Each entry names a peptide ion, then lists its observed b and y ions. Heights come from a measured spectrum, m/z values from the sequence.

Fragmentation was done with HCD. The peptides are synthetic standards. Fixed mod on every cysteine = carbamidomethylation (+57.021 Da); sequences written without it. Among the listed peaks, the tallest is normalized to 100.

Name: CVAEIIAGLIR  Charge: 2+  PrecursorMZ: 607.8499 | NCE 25
```text
'175.1190','4' <y1>;
'260.1064','60' <b2>;
'288.2030','4' <y2>;
'331.1435','28' <b3>;
'401.2871','2' <y3>;
'458.3085','24' <y4>;
'460.1860','28' <b4>;
'529.3456','29' <y5>;
'573.2701','17' <b5>;
'642.4297','49' <y6>;
'686.3542','6' <b6>;
'755.5138','34' <y7>;
'757.3913','4' <b7>;
'814.4128','1' <b8>;
'884.5564','30' <y8>;
'927.4968','2' <b9>;
'955.5935','100' <y9>;
'1054.6619','2' <y10>
```

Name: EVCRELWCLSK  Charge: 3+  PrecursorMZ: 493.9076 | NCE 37
```text
'147.1128','41' <y1>;
'234.1448','100' <y2>;
'254.1334','3' <y4^2+>;
'347.2289','42' <y3>;
'507.2596','72' <y4>;
'545.2501','6' <b4>;
'546.2869','6' <y8^2+>;
'626.3022','18' <y9^2+>;
'674.2927','5' <b5>;
'675.8365','3' <y10^2+>;
'693.3389','37' <y5>;
'787.3767','4' <b6>;
'806.4229','3' <y6>;
'973.4560','2' <b7>
```

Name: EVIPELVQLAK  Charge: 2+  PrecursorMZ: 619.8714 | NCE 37
```text
'147.1128','8' <y1>;
'218.1499','10' <y2>;
'229.1183','100' <b2>;
'331.2340','12' <y3>;
'342.2024','4' <b3>;
'439.2551','24' <b4>;
'449.2738','43' <y8^2+>;
'459.2926','22' <y4>;
'558.3610','19' <y5>;
'671.4450','28' <y6>;
'800.4876','22' <y7>;
'897.5404','64' <y8>;
'1010.6245','4' <y9>
```